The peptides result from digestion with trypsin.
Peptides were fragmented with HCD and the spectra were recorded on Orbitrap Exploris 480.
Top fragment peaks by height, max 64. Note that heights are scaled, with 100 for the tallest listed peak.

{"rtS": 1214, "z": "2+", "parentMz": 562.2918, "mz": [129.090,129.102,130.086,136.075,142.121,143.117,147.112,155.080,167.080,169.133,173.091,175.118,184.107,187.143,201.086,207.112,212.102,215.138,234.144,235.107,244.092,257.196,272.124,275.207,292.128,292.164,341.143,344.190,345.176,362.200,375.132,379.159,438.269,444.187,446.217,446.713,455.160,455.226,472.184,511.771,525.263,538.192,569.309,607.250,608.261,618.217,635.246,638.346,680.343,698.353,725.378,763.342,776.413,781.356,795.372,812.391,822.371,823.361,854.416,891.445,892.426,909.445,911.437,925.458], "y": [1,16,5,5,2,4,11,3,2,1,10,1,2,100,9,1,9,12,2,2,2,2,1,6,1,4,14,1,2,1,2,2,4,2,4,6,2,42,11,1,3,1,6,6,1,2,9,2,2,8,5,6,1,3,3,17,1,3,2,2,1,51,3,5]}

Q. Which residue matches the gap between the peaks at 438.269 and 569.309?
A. Spacing 131.040 -> methionine (M), residue mass 131.040.

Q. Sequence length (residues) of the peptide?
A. A total of 9 residues.

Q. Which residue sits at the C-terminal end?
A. K (lysine).

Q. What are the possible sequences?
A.
- TLPNEMYKK [almost certain, 99%]

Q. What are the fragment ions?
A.
147.112 y1
275.207 y2
438.269 y3
569.309 y4
698.353 y5
812.391 y6
909.445 y7
455.226 y7++
511.771 y8++
215.138 b2
129.102 y1-H2O
130.086 y1-NH3
257.196 y2-H2O
680.343 y5-H2O
795.372 y6-NH3
892.426 y7-NH3
446.217 y7-H2O++
446.713 y7-NH3++
187.143 a2
184.107 PN-CO internal
212.102 PN internal
244.092 NE internal
292.164 YK internal
341.143 PNE internal
375.132 NEM internal
472.184 PNEM internal
538.192 NEMY internal
635.246 PNEMY internal
763.342 PNEMYK internal
136.075 imm Y
Likely also present: AEAESLYQSK (2+), giving b2 201.086, y2 234.144, b3 272.124, y3 362.200, y4 525.263, y5 638.346, y6 725.378, y7 854.416, y8 925.458